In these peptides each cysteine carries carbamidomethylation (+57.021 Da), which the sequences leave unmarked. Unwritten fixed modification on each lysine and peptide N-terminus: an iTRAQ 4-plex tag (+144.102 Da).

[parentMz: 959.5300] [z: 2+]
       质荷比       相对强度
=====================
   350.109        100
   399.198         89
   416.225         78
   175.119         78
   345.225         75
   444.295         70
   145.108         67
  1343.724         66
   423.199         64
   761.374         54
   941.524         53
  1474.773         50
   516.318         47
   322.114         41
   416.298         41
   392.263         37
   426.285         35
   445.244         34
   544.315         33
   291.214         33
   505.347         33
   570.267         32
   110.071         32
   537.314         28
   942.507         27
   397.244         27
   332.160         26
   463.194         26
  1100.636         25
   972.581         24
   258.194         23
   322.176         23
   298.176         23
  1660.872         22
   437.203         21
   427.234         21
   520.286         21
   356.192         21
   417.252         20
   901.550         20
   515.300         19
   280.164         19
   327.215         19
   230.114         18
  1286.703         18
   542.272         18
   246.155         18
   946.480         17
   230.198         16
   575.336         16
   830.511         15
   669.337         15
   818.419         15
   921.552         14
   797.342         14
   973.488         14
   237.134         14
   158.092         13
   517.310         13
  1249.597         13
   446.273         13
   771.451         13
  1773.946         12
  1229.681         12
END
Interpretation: ISVMGGEQAATVLATVAR (98%)
Molecular formula: C79[13C]3H144N23[15N]O26S
Matched intensity: 39%
Backbone bonds with an ion: 14 of 17
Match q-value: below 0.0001
Protein match: Methylcrotonoyl-CoA carboxylase beta chain, mitochondrial (Mccc2, Q3ULD5)
Residues: 470-487
Protein's organism: Mus musculus
Order not shown by the fragments: T11-L13, T15-V16
Marked peaks:
- tag ion, 145.108
- y1-NH3, 158.092
- y1, 175.119
- a1, 230.198
- y2, 246.155
- b1, 258.194
- b2-H2O, 327.215
- b2, 345.225
- a3, 416.298
- b3-H2O, 426.285
- b3, 444.295
- y4, 446.273
- y5, 517.310
- b4, 575.336
- b7, 818.419
- y8, 830.511
- y9, 901.550
- b8, 946.480
- y10, 972.581
- y11, 1100.636
- y12, 1229.681
- y13, 1286.703
- y14, 1343.724
- y15, 1474.773
- y17, 1660.872

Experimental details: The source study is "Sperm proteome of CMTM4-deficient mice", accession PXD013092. The sample was sourced from Mus musculus. Recorded for this sample: material: sperm; itraq mix: Cmtm4 knockout and wild type. Protease used: trypsin. Run on Q Exactive.